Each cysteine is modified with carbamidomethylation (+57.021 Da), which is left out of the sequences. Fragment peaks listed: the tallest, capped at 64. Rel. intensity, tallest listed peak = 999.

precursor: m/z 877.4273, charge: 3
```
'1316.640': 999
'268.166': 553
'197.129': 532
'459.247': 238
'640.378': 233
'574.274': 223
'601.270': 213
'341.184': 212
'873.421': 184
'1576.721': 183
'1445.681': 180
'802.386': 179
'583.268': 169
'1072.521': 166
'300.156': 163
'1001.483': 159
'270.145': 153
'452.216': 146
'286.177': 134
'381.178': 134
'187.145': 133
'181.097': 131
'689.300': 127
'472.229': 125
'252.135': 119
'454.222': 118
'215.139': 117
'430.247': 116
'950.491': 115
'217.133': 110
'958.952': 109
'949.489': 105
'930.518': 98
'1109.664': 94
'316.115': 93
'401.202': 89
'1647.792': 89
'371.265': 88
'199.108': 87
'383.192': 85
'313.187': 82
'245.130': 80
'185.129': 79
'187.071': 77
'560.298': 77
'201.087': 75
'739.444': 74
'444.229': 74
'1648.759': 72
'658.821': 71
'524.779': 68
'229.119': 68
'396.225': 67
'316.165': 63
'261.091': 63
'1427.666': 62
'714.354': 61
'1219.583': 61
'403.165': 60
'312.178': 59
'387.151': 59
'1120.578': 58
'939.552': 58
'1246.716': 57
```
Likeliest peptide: LTAIDAEPTAAMEPFAQALDDFHR
Confidence: 99%
Calculated monoisotopic mass: 2629.2483 Da; Error: +4.5 ppm; Intensity explained: 70%; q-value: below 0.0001; Neutral mass: 2629.260 Da
Peak assignments: 312.178 (y2 +HR); 459.247 (y3 +F); 574.274 (y4 +D); 689.300 (y5 +D); 802.386 (y6 +L); 873.421 (y7 +A); 1001.483 (y8 +Q); 1072.521 (y9 +A); 1219.583 (y10 +F); 1316.640 (y11 +P); 658.821 (y11^2); 1445.681 (y12 +E); 1576.721 (y13 +M); 958.952 (y17^2); 215.139 (b2 +LT); 286.177 (b3 +A); 1427.666 (y12-H2O); 197.129 (b2-H2O); 268.166 (b3-H2O); 187.145 (a2); 181.097 (int PT-H2O); 185.129 (int AI); 187.071 (int DA); 199.108 (int PT); 201.087 (int AE); 217.133 (int PF-CO); 229.119 (int ID); 245.130 (int PF); 252.135 (int PTA-H2O); 261.091 (int ME); 270.145 (int PTA); 300.156 (int AID); 313.187 (int QAL); 316.115 (int DAE); 316.165 (int PFA); 341.184 (int PTAA); 401.202 (int TAID); 403.165 (int AAME)

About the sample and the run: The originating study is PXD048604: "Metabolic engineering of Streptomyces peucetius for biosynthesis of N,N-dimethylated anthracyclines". Organism(s): Streptomyces peucetius subsp. caesius. Enzyme used for proteolysis: trypsin. Measured on Q Exactive HF (HCD).